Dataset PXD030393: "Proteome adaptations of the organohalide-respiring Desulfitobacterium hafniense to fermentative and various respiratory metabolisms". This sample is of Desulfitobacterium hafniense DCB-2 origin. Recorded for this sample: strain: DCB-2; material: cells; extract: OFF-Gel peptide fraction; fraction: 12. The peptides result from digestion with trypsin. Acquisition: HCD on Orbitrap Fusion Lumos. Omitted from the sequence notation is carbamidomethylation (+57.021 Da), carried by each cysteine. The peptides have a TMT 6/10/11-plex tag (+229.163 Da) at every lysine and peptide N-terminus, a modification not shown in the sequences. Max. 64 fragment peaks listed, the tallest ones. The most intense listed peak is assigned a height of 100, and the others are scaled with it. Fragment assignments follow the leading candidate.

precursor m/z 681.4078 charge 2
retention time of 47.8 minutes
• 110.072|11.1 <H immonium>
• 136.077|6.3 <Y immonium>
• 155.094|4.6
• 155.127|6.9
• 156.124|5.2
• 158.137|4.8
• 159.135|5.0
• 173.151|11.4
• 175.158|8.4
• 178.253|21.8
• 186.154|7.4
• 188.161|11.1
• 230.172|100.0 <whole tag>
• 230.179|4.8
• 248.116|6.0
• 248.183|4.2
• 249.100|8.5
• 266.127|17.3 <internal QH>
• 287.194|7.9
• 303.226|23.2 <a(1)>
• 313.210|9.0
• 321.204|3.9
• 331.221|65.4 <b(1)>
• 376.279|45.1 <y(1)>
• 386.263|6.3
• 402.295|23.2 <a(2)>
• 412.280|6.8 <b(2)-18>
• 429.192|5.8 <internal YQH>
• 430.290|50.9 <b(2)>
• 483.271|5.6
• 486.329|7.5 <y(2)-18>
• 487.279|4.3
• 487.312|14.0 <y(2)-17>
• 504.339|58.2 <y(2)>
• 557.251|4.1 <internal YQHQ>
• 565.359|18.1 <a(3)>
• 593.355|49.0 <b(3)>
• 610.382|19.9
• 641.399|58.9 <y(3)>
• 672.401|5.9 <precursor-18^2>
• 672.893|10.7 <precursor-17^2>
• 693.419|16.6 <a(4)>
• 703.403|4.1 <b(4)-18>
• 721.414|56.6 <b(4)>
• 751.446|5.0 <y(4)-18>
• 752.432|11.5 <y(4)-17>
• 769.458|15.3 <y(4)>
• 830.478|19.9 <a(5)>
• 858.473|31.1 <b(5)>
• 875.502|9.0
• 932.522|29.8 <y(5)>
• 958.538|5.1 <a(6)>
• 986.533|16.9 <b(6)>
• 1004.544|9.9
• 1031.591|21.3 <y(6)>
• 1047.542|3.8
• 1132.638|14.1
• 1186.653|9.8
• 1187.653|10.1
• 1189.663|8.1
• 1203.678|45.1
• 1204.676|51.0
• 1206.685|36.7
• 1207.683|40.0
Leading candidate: TVYQHQK [99%]
Mods: only the fixed ones | Chemical formula: C56[13C]8H102N14[15N]2O16 | Monoisotopic mass: 1360.7869 Da | Precursor error: +10.4 ppm | Explained intensity: 67% | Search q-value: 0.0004 | From protein: Alpha-S2-casein (CSN1S2, P02663) | Position in protein: 197-203 | Organism: Bos taurus | Order not shown by the fragments: none